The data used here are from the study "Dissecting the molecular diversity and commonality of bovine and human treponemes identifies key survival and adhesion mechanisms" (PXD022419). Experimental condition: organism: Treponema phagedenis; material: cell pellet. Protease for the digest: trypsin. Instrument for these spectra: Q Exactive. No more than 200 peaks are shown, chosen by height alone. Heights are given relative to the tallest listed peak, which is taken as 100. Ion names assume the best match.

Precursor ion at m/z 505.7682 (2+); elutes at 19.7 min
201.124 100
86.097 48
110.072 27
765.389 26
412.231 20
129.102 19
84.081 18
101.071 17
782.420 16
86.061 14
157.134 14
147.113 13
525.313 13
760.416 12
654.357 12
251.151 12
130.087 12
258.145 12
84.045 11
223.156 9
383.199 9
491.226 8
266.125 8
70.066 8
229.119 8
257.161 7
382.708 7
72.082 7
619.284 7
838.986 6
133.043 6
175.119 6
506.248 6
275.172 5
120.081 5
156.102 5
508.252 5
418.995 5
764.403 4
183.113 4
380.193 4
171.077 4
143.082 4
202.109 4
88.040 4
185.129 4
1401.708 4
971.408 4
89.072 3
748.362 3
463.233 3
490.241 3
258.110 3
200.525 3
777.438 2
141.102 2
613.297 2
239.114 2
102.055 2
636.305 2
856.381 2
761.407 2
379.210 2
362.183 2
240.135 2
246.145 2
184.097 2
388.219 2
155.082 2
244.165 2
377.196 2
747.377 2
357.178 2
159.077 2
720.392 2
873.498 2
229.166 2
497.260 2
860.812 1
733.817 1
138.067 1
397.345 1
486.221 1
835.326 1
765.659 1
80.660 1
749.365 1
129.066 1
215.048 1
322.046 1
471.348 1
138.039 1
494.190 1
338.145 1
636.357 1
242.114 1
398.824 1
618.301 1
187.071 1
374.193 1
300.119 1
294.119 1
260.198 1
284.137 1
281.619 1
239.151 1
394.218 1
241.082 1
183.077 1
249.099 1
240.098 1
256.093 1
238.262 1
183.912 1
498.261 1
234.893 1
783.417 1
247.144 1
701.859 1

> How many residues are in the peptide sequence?
8 residues in total.

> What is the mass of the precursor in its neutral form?
1009.522 Da; that is (m/z − 1.00728) times 2.

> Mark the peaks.
147.113: y1; 275.172: y2; 412.231: y3; 525.313: y4; 654.357: y5; 782.420: y6; 229.119: b2; 357.178: b3; 486.221: b4; 129.102: y1-H2O; 130.087: y1-NH3; 257.161: y2-H2O; 258.145: y2-NH3; 394.218: y3-H2O; 764.403: y6-H2O; 765.389: y6-NH3; 382.708: y6-H2O(2+); 383.199: y6-NH3(2+); 88.040: a1; 201.124: a2; 497.260: prec-NH3(2+); 223.156: internal IH-CO; 240.098: internal QE-H2O; 251.151: internal IH; 258.110: internal QE; 266.125: internal HQ; 362.183: internal EIH-H2O; 379.210: internal IHQ; 380.193: internal EIH; 508.252: internal QEIH; 84.045: imm(E-H2O); 84.081: imm(K-NH3); 86.097: imm(L/I); 101.071: imm(Q); 102.055: imm(E); 110.072: imm(H); 783.417: y6 13C

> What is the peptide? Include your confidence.
1. DIQEIHQK: confident

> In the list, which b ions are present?
b2, b3 and b4.

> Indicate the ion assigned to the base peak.
What appears at m/z 201.124 is a2, namely the first 2 residues (DI), charge 1+, minus CO.